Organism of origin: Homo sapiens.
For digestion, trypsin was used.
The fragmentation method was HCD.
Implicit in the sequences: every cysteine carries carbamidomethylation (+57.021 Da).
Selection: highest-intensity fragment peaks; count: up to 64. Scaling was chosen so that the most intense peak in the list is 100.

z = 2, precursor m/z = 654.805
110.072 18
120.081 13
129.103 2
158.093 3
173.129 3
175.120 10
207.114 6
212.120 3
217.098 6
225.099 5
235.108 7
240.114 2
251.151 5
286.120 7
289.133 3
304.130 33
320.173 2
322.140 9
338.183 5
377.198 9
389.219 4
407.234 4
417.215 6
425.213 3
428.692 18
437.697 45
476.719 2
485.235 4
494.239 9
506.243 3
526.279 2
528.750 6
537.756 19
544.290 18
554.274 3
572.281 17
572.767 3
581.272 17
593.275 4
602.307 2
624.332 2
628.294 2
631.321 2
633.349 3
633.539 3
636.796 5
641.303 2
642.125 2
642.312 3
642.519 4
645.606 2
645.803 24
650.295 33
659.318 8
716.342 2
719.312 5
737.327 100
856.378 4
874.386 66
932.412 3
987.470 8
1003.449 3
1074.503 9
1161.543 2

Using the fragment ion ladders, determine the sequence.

A precursor at m/z 654.805 with charge 2+ means a neutral mass of 1307.595 Da.

From a start of water plus a proton (19.018), the y ions read from the C-terminal end:
y1 175.120: +156.102 = R
y3 377.198: +202.078 = perhaps A + M, or D + S, or T + T (order unknown)
y4 506.243: +129.045 = E
y5 593.275: +87.032 = S
y6 650.295: +57.020 = G
y7 737.327: +87.032 = S
y8 874.386: +137.059 = H
y9 987.470: +113.084 = L/I
y10 1074.503: +87.033 = S
y11 1161.543: +87.040 = S
Gap from the last y ion to MH+: 147.06 = F

Take a proton (1.007) as the start and read the b series from the N-terminus:
b2 235.108: +234.101 = perhaps A + Y, or F + S, or H + P (order unknown)
b3 322.140: +87.032 = S
b5 572.281: +250.141 = perhaps H + L/I (order unknown)
b6 659.318: +87.037 = S
b7 716.342: +57.024 = G
b9 932.412: +216.070 = perhaps D + T, or E + S (order unknown)
b10 1003.449: +71.037 = A
Gap from the last b ion to MH+ - H2O: 287.14 = perhaps M + R, or T + W (order unknown)

From b 1003.449, y 175.120 and the neutral mass: 131.04 = M

The matched peptide reads FSSLHSGSEAMR and has a calculated mass of 1307.593 Da. Caveat: nothing in these steps tells L from I.

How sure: near certain, 99%
Annotated peaks: 110.072 is immonium H; 120.081 is immonium F; 158.093 is y1-NH3; 175.120 is y1; 207.114 is a2; 217.098 is b2-H2O; 225.099 is HS internal; 235.108 is b2; 251.151 is LH internal; 289.133 is y2-NH3; 304.130 is b3-H2O; 320.173 is SLH-H2O internal; 322.140 is b3; 338.183 is SLH internal; 377.198 is y3; 417.215 is b4-H2O; 425.213 is SSLH internal; 428.692 is y8-H2O++; 437.697 is y8++; 485.235 is y9-H2O++; 494.239 is y9++; 506.243 is y4; 528.750 is y10-H2O++; 537.756 is y10++; 544.290 is a5; 554.274 is b5-H2O; 572.281 is b5; 581.272 is y11++; 593.275 is y5; 631.321 is a6; 641.303 is b6-H2O; 645.803 is p-H2O++; 650.295 is y6; 659.318 is b6; 716.342 is b7; 719.312 is y7-H2O; 737.327 is y7; 856.378 is y8-H2O; 874.386 is y8; 932.412 is b9; 987.470 is y9; 1003.449 is b10; 1074.503 is y10; 1161.543 is y11